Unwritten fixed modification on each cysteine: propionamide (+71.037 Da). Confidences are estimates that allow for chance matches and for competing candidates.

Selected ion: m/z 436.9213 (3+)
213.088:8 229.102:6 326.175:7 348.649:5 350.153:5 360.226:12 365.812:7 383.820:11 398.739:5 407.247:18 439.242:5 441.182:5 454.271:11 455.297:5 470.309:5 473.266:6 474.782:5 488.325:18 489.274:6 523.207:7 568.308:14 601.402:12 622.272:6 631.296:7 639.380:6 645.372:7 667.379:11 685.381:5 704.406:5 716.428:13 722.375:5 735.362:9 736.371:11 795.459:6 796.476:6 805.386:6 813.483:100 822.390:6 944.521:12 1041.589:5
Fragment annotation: y(3) = 360.226, y(4) = 488.325, y(5) = 601.402, y(6) = 716.428, y(7) = 813.483, y(7)^2 = 407.247, y(8) = 944.521, y(9) = 1041.589, y(4)-H2O = 470.309, y(7)-H2O = 795.459, y(7)-NH3^2 = 398.739, PD internal = 213.088, PM internal = 229.102, PDL internal = 326.175, PMPD internal = 441.182, PDLK internal = 454.271, LKNV internal = 455.297, PDLKN internal = 568.308, PDLKNV internal = 667.379
Interpretation: APVPMPDLKNVK
P(correct): 0.99
PTMs: none | Elemental formula: C59H101N15O16S | Calculated monoisotopic mass: 1307.7271 Da | Error: +11.4 ppm | Bonds covered: 7 of 11 | From protein: Microtubule-associated protein tau (MAPT, P10636) | Protein's organism: Homo sapiens | Measured neutral mass: 1307.742 Da | Cleavage: one end was not made by the enzyme | Residues the ladder does not order: A1-V3, N10-K12

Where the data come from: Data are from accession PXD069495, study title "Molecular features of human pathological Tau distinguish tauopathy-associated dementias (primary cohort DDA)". The sample was sourced from Homo sapiens. The digestion used trypsin. Spectra were acquired on timsTOF Pro.